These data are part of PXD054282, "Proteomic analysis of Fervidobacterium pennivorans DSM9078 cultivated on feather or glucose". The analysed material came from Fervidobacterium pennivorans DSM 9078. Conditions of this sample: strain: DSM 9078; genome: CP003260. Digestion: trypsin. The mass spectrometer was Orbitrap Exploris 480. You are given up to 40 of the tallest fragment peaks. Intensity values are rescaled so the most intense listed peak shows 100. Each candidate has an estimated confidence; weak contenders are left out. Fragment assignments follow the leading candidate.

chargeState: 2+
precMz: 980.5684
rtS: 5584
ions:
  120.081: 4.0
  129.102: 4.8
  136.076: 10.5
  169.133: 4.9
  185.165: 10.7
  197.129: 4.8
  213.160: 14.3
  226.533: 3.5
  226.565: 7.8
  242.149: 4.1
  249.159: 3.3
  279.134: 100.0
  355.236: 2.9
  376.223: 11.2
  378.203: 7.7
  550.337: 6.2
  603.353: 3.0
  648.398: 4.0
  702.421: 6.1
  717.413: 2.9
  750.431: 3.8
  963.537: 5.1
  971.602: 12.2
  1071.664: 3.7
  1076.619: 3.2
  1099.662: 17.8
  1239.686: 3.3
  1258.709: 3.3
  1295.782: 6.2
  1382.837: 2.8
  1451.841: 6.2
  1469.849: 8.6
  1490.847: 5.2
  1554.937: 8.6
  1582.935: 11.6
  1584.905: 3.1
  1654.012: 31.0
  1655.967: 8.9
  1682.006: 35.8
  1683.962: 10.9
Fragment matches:
279.134	y2
378.203	y3
1258.709	y11
1584.905	y14
213.160	b2
376.223	b3
603.353	b5
702.421	b6
971.602	b8
1099.662	b9
550.337	b9^2
1295.782	b11
648.398	b11^2
1469.849	b13
1582.935	b14
1682.006	b15
1451.841	b13-H2O
185.165	a2
1071.664	a9
1554.937	a14
1654.012	a15
169.133	internal PV-CO
197.129	internal PV
136.076	immonium Y
Peptide: IVYINVIRQPVSSIVPY, probability 99%
Molecular formula: C93H150N22O24
Calculated monoisotopic mass: 1959.1193 Da
Explained intensity: 81%
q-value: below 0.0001
From protein: Uncharacterized protein (Ferpe_1343, H9UD27)
Species: Fervidobacterium pennivorans